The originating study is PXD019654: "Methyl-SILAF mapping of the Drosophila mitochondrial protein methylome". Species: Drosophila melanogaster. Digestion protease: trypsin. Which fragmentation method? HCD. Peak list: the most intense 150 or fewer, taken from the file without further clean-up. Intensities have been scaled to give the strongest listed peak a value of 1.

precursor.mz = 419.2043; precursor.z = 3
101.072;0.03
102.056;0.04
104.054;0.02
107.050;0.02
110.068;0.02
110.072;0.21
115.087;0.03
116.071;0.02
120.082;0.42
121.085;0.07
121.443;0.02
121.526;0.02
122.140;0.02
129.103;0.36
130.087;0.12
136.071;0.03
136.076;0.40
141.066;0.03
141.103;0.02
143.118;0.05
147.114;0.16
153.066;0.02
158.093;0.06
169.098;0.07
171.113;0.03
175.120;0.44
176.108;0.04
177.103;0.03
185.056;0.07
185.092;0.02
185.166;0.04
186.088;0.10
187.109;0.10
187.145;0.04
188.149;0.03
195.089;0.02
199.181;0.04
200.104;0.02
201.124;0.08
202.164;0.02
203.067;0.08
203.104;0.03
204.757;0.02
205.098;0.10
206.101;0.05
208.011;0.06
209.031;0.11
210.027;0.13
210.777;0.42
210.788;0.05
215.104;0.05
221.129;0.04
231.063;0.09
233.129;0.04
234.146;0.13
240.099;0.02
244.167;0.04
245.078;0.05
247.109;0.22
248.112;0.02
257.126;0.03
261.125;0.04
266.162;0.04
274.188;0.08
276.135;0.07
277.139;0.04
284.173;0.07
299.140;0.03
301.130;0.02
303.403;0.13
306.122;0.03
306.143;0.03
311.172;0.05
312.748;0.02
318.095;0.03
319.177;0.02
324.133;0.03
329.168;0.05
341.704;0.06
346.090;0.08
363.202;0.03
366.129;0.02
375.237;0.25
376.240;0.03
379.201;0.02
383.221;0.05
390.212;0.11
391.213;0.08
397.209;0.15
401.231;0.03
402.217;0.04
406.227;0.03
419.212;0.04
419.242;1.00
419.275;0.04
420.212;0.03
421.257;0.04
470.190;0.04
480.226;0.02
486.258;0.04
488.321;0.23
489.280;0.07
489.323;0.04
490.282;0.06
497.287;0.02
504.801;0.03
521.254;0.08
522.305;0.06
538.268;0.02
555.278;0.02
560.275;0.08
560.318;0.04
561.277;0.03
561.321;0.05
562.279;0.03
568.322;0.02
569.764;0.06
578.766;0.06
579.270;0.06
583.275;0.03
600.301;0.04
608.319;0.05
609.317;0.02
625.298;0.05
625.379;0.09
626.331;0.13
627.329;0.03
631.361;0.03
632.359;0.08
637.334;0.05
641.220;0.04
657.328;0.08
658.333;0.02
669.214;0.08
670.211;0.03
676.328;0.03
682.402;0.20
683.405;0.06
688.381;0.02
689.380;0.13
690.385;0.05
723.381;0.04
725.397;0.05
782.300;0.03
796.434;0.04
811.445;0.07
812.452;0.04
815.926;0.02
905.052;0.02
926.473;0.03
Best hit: VDDDEGHITVR (prob. 0.99)
PTMs: none; Elemental formula: C51H82N16O21; Calculated mass: 1254.5840 Da; Precursor mass error: +5.6 ppm; Observed mass: 1254.591 Da
Ions assigned: 175.120 is y1; 375.237 is y3; 488.321 is y4; 110.072 is imm(H); 682.402 is y6; 187.109 is a2; 625.379 is y5; 274.188 is y2; 346.090 is int DDD; 521.254 is y9^2; 811.445 is y7; 683.405 is y6 isotope; 578.766 is y10^2; 341.704 is y6^2; 579.270 is y10^2 isotope; 158.093 is y1-NH3; 569.764 is y10-H2O^2; 215.104 is b2; 489.323 is y4 isotope; 102.056 is imm(E); 812.452 is y7 isotope; 406.227 is y7^2; 376.240 is y3 isotope; 926.473 is y8; 306.122 is int EGH-H2O; 324.133 is int EGH
Looks chimeric with: LKEDNPYYSK/3 at m/z 419.55, with 147.114 is y1; 234.146 is y2; 397.209 is y3; 486.258 is b4; 560.275 is y4; 600.301 is b5; 657.328 is y5